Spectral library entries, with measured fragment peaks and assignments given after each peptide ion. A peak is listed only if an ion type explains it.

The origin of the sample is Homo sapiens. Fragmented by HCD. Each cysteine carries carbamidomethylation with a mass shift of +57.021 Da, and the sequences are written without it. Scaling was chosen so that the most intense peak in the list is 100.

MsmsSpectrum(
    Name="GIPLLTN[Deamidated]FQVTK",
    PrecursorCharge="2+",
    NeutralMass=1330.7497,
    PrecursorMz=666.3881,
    peaks=[(120.0813, 21, "immonium F"), (129.1025, 18, "y1-H2O"), (130.0871, 5, "y1-NH3"), (143.1183, 27, "a2"), (147.1133, 20, "y1"), (171.1131, 15, "b2"), (183.1498, 96, "IP-CO internal"), (211.1448, 100, "IP internal"), (248.1602, 19, "y2"), (268.1667, 4, "b3"), (324.2291, 19, "IPL internal"), (347.2294, 6, "y3"), (353.2553, 5, "a4"), (381.2507, 7, "b4"), (540.3058, 7, "PLLTN[Deamidated] internal"), (572.3232, 13, "y10-H2O²⁺"), (581.3305, 83, "y10²⁺"), (622.3598, 38, "y5"), (737.3878, 42, "y6"), (838.4355, 69, "y7"), (951.5168, 68, "y8"), (1064.6000, 25, "y9"), (1161.6604, 8, "y10")]
)
Confidence in the match: 98%

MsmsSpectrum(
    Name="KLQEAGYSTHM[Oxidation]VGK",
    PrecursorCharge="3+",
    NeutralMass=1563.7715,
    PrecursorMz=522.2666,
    peaks=[(110.0719, 23, "immonium H"), (129.1027, 100, "y1-H2O"), (130.0867, 12, "y1-NH3"), (136.0761, 66, "immonium Y"), (147.1132, 11, "y1"), (204.1349, 24, "y2"), (242.1505, 15, "LQ internal"), (242.1871, 10, "b2"), (258.1095, 13, "QE internal"), (294.1529, 13, "y5²⁺"), (303.2037, 14, "y3"), (344.6767, 10, "y6²⁺"), (386.2411, 13, "y4-CH4SO"), (388.1920, 10, "y7²⁺"), (450.2398, 21, "y4"), (500.9340, 42, "prec-CH4SO³⁺"), (516.2631, 12, "prec-H2O³⁺"), (516.5933, 20, "prec-NH3³⁺"), (558.2783, 17, "b10²⁺"), (587.2998, 25, "y5"), (610.3252, 10, "b6-NH3"), (624.3518, 12, "y6-CH4SO"), (627.3488, 35, "b6"), (631.7977, 14, "b11²⁺"), (653.3012, 21, "y12-H2O²⁺"), (653.7975, 35, "y12-NH3²⁺"), (688.3460, 19, "y6"), (711.3841, 18, "y7-CH4SO"), (718.8503, 13, "y13²⁺"), (719.3492, 16, "y13²⁺ iso1"), (775.3797, 27, "y7"), (790.4088, 18, "b7"), (931.4659, 9, "y9-CH4SO"), (995.4680, 11, "y9"), (1066.5033, 10, "y10")]
)
Confidence in the match: 99%